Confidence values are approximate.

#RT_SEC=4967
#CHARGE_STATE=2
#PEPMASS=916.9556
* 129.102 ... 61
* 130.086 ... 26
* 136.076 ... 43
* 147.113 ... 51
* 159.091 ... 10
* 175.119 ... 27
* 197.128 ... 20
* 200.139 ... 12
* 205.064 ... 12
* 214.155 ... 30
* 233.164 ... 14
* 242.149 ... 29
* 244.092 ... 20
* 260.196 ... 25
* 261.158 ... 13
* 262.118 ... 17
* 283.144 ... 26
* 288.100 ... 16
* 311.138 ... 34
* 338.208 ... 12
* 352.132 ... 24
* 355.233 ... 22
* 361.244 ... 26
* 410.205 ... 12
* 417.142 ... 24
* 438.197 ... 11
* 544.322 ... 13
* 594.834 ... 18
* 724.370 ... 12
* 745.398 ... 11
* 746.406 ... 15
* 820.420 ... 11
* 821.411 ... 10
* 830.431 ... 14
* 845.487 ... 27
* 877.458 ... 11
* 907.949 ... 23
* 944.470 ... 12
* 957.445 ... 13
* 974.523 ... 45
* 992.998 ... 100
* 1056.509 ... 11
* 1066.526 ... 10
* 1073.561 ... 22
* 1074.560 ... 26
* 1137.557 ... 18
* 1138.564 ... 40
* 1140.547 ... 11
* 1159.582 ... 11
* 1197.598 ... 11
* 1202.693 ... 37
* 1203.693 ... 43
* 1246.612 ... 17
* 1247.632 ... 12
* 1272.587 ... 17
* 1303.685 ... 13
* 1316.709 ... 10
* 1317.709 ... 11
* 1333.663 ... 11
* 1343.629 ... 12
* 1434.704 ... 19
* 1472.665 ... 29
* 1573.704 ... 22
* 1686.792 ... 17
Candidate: [+42.0106]-MNELDTLRQEAETLK
ID confidence: 0.99
Other contenders: none found
Calculated mass: 1831.8986 Da; Error: -1.1 ppm; Intensity explained: 32%; Bond coverage: 11 of 14; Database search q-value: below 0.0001; Source protein: Guanine nucleotide-binding protein G(I)/G(S)/G(T) subunit beta-1 (A0A7M7QLJ8); Species: Nasonia vitripennis; Measured neutral mass: 1831.897 Da; Order taken from the database: T6-L7, R8-E10
Assignments: y1-18 129.10, y1 147.11, y8 974.52, b12 1472.67, y3 361.24, y1-17 130.09, y2 260.20, b3 417.14, parent-18(2+) 907.95, b13 1573.70, y10(2+) 594.83, b10 1272.59, b14 1686.79, b2 288.10, y14(2+) 830.43, y11 1303.69, b11 1343.63

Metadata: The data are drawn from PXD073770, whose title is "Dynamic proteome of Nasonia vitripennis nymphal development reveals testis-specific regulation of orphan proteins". The sample derives from Nasonia vitripennis. The protease here was trypsin. The mass spectrometer used for acquisition was Q Exactive HF.